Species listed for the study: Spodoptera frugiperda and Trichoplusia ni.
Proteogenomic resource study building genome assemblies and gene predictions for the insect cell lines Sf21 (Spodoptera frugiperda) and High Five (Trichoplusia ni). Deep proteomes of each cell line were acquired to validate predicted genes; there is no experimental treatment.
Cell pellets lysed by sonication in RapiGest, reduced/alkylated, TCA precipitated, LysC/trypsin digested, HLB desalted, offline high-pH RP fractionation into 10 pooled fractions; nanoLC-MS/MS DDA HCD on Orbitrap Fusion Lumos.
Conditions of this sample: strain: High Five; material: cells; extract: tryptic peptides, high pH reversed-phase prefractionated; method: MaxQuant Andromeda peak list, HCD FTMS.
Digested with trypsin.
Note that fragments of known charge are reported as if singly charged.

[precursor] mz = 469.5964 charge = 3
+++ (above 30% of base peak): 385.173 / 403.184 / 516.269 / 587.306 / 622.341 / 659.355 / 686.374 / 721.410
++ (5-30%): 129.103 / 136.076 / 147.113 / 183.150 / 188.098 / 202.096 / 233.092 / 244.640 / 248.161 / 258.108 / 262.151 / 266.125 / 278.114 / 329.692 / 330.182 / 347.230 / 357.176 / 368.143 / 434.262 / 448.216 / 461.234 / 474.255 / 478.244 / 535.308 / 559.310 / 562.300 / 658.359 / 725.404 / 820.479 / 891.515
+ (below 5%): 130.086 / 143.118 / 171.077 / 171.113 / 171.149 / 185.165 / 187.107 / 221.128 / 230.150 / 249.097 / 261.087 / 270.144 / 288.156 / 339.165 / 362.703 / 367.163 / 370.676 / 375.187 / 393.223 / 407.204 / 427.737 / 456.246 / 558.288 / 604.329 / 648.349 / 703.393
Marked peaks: 129.103 = y1-H2O, 130.086 = y1-NH3, 143.118 = int AV-CO, 147.113 = y1, 171.113 = int AV, 187.107 = int VS, 202.096 = b3 2+, 230.150 = y2-H2O, 248.161 = y2, 249.097 = b2-NH3, 266.125 = b2, 270.144 = int VST-H2O, 288.156 = int VST, 347.230 = y3, 375.187 = a3, 385.173 = b3-H2O, 393.223 = b7 2+, 403.184 = b3, 427.737 = b8-H2O 2+, 434.262 = y4, 516.269 = b4, 535.308 = y5, 559.310 = a5, 587.306 = b5, 604.329 = y6-H2O, 622.341 = y6, 686.374 = b6, 703.393 = y7-H2O, 721.410 = y7, 820.479 = y8, 891.515 = y9
Interpretation: HQHIAVVSTSVTK [99%]
Formula: C61H103N19O19; Calculated monoisotopic mass: 1405.7678 Da; Precursor mass error: -0.3 ppm; Bond coverage: 11 of 12